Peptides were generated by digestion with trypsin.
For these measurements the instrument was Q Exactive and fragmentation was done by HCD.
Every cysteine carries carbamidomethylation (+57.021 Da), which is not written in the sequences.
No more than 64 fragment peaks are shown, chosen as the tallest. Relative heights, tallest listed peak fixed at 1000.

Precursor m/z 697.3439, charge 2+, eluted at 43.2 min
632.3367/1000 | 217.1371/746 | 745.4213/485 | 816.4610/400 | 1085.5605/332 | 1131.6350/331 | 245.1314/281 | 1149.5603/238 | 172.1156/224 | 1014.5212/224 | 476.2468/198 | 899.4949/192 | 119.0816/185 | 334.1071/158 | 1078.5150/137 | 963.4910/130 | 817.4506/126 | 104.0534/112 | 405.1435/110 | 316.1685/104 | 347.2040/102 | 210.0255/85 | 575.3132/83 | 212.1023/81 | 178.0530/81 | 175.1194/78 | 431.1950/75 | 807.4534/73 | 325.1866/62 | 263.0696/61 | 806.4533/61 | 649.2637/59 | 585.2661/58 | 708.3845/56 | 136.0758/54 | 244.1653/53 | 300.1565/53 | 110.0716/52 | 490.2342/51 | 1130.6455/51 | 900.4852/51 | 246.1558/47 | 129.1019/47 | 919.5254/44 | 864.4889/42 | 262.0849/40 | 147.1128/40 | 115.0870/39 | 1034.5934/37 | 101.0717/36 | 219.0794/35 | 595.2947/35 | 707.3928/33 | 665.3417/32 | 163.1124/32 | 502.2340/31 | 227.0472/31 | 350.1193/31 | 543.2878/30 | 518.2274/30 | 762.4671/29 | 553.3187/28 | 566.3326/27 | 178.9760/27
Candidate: MLADM[+15.9949]AIGVETAR [confident]
Modifications: oxidation on M5
Calculated monoisotopic mass: 1392.6741 Da
Error: -0.6 ppm
Explained intensity: 70%
Backbone bonds with an ion: 11 of 12
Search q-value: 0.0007
Measured neutral mass: 1392.673 Da
Peptide ends: one end was not made by the enzyme
Fragment matches: 175.1194 -> y1 +R, 246.1558 -> y2 +A, 347.2040 -> y3 +T, 476.2468 -> y4 +E, 575.3132 -> y5 +V, 632.3367 -> y6 +G, 745.4213 -> y7 +I, 816.4610 -> y8 +A, 963.4910 -> y9 +M[+15.9949], 1078.5150 -> y10 +D, 1149.5603 -> y11 +A, 245.1314 -> b2 +ML, 316.1685 -> b3 +A, 431.1950 -> b4 +D, 649.2637 -> b6 +M[+15.9949]A, 899.4949 -> y9-CH4SO, 1014.5212 -> y10-CH4SO, 1085.5605 -> y11-CH4SO, 585.2661 -> b6-CH4SO, 217.1371 -> a2, 665.3417 -> precursor-CH4SO++, 219.0794 -> int(M[+15.9949]A), 263.0696 -> int(DM[+15.9949]), 300.1565 -> int(LAD), 334.1071 -> int(ADM[+15.9949]), 405.1435 -> int(ADM[+15.9949]A), 104.0534 -> imm. M